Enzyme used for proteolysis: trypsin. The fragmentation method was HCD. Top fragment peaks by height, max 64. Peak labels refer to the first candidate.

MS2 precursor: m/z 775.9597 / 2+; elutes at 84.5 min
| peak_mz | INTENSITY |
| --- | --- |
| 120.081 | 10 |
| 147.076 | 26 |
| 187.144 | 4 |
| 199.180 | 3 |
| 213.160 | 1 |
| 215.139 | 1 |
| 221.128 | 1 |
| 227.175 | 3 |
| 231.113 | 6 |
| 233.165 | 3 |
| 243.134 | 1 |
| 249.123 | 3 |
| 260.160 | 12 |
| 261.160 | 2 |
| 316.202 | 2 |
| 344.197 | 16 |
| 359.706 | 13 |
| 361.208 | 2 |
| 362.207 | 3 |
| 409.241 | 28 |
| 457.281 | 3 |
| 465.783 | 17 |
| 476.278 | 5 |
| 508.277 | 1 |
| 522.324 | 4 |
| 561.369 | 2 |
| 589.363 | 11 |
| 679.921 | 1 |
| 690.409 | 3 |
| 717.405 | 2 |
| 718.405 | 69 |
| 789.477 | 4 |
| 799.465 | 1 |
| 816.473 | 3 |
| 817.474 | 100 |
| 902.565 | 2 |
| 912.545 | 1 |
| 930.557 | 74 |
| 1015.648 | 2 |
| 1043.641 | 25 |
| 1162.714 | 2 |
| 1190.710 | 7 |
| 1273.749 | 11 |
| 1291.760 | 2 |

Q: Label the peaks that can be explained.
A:
y1 +Q	147.076
y2 +I	260.160
y3 +T	361.208
y4 +F	508.277
b2 +(tmtpro)-GN	476.278
b3 +L	589.363
b4 +E	718.405
b5 +V	817.474
b6 +L	930.557
b7 +L	1043.641
b8 +F	1190.710
b9 +T	1291.760
y2-NH3	243.134
b5-H2O	799.465
b6-H2O	912.545
b9-H2O	1273.749
a3	561.369
a4	690.409
a5	789.477
a6	902.565
a7	1015.648
a8	1162.714
int(TI-CO)	187.144
int(LL-CO)	199.180
int(VL)	213.160
int(TI)	215.139
int(FT-CO)	221.128
int(LL)	227.175
int(FT-H2O)	231.113
int(LF-CO)	233.165
int(FT)	249.123
int(LF)	261.160
int(LFT-H2O)	344.197
int(LFT)	362.207
imm F	120.081

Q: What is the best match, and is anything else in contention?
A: (tmtpro)-GNLEVLLFTIQ - 0.99

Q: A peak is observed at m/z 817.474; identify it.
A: Peak m/z 817.474 -> b5: the first 5 residues (GNLEV), charge 1+.